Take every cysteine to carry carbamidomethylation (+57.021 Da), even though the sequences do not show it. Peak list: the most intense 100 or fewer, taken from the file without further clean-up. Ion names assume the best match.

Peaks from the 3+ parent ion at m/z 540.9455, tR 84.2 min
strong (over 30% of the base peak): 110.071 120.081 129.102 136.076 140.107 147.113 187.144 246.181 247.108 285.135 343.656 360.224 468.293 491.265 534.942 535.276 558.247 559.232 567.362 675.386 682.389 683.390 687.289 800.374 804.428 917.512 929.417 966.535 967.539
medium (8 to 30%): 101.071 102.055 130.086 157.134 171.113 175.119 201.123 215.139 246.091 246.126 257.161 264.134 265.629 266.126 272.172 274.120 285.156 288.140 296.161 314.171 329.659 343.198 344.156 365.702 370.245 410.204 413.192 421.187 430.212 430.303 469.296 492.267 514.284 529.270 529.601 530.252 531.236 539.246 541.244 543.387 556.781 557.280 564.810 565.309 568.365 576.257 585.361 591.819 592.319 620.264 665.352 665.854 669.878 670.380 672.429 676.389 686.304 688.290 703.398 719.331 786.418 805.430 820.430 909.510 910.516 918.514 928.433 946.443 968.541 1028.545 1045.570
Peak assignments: 147.113 -> y1, 246.181 -> y2, 360.224 -> y3, 491.265 -> y4, 675.386 -> y5, 804.428 -> y6, 917.512 -> y7, 1045.570 -> y8, 591.819 -> y9^2+, 665.352 -> y10^2+, 576.257 -> b4, 946.443 -> b7, 129.102 -> y1-H2O, 130.086 -> y1-NH3, 343.198 -> y3-NH3, 786.418 -> y6-H2O, 1028.545 -> y8-NH3, 514.284 -> y8-H2O^2+, 274.120 -> b2-H2O, 421.187 -> b3-H2O, 558.247 -> b4-H2O, 559.232 -> b4-NH3, 686.304 -> b5-H2O, 687.289 -> b5-NH3, 343.656 -> b5-H2O^2+, 800.374 -> b6-NH3, 928.433 -> b7-H2O, 929.417 -> b7-NH3, 556.781 -> b8-H2O^2+, 101.071 -> a1, 264.134 -> a2, 534.942 -> prec-H2O^3+, 246.091 -> MN internal, 266.126 -> HQ internal, 285.135 -> FH internal, 296.161 -> EK[Propionyl]-H2O internal, 314.171 -> EK[Propionyl] internal, 413.192 -> FHQ internal, 430.212 -> K[Propionyl]MN internal, 102.055 -> immonium E, 110.071 -> immonium H, 120.081 -> immonium F, 136.076 -> immonium Y, 344.156 -> b5-H2O^2+ iso1, 492.267 -> y4 iso1, 535.276 -> prec-H2O^3+ iso1, 557.280 -> b8-H2O^2+ iso1, 592.319 -> y9^2+ iso1, 665.854 -> y10^2+ iso1, 676.389 -> y5 iso1, 688.290 -> b5-NH3 iso1, 805.430 -> y6 iso1, 918.514 -> y7 iso1
What it could be:
1) QYFHQLEK[Propionyl]MNVK	90%
PTMs: propionylation on K8
Calculated monoisotopic mass: 1619.8130 Da
Precursor mass error: +1.0 ppm
Cleavages seen: 10 of 11
Taxon: Homo sapiens
Neutral mass: 1619.815 Da

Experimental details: Species in the dataset: Escherichia coli and Homo sapiens. The sample: strain: A549; material: cells; treatment: no fixation; dose: 1 mM labeling reagent; time: 30 min labeling; medium: Ham's F-12K with 10% FBS. Protease used: trypsin. Data were collected with HCD fragmentation on Orbitrap Eclipse.